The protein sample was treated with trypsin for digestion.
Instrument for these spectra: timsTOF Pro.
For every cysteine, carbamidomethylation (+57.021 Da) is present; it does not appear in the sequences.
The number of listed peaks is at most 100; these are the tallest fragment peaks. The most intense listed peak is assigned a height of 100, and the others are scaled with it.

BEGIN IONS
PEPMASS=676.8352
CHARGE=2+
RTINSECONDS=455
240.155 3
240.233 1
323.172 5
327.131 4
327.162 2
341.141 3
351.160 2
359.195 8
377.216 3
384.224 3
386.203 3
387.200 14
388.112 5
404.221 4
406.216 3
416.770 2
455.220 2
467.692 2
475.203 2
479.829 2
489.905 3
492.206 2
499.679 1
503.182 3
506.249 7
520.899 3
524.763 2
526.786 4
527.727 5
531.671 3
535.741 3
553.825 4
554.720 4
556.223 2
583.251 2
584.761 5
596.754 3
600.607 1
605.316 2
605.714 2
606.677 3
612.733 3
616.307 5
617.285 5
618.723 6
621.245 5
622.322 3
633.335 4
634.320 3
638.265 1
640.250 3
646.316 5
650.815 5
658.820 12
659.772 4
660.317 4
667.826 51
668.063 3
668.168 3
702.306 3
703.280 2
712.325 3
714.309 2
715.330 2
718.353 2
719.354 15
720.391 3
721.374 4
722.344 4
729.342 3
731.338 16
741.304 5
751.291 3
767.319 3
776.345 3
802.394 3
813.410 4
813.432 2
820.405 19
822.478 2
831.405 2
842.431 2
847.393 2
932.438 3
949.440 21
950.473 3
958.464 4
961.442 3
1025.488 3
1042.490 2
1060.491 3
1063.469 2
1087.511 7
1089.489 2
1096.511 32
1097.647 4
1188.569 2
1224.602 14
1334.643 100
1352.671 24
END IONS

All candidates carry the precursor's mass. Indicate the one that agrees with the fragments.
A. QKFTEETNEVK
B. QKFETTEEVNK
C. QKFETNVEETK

C

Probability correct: 0.99
Matched peaks: y3-H2O at 359.195 | b3-NH3 at 387.200 | b3 at 404.221 | int. FETN at 492.206 | y4 at 506.249 | y5 at 605.316 | b5-H2O at 616.307 | b5-NH3 at 617.285 | b5 at 634.320 | precursor-H2O++ at 667.826 | y6 at 719.354 | b6-NH3 at 731.338 | y7-H2O at 802.394 | y7 at 820.405 | y8-NH3 at 932.438 | y8 at 949.440 | b8-H2O at 958.464 | b9-H2O at 1087.511 | y9 at 1096.511 | b10-H2O at 1188.569 | y10 at 1224.602 | precursor at 1352.671